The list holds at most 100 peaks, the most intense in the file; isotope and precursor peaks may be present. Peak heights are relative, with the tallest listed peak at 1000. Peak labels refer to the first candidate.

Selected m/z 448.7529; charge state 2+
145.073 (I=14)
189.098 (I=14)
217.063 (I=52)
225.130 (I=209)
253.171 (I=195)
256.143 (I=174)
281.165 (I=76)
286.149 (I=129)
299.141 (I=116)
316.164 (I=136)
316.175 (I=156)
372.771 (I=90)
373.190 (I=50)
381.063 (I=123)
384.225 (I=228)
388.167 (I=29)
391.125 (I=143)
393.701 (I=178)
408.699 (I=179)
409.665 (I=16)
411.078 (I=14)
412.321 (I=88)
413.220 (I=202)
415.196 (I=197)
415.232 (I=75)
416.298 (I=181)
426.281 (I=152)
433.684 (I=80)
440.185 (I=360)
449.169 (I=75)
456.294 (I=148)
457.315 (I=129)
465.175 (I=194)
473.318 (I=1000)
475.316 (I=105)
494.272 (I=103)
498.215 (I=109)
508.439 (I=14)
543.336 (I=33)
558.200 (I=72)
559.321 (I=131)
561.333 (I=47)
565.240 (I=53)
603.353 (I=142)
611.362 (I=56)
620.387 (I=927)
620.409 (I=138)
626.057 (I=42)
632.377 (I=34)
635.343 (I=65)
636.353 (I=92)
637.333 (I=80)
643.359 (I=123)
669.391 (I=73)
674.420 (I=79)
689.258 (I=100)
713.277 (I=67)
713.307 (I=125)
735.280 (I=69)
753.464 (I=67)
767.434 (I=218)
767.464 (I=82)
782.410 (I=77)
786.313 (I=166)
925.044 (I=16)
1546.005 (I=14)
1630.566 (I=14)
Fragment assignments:
- y3, 416.298
- y4-NH3, 456.294
- y4, 473.318
- y5-NH3, 603.353
- y5, 620.387
- y6, 767.464
First choice: [Acetyl]-SFFGLKR (prob. 99%)
PTMs: acetylation on the N-terminus
Chemical formula: C43H65N11O10
Theoretical neutral mass: 895.4916 Da
Precursor mass error: -0.4 ppm
Intensity explained: 28%
Cleavages seen: 4 of 6
Species: Schizosaccharomyces pombe
Precursor neutral mass: 895.491 Da
Residues whose order the peaks leave open: L5-R7

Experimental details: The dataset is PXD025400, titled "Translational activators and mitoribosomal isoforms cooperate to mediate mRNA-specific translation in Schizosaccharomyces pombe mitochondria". Species sampled: Schizosaccharomyces pombe 927. The sample: material: mitochondria; extract: anti-cMyc immunoprecipitate. Digestion enzyme: trypsin. Tandem mass spectra were obtained on timsTOF Pro.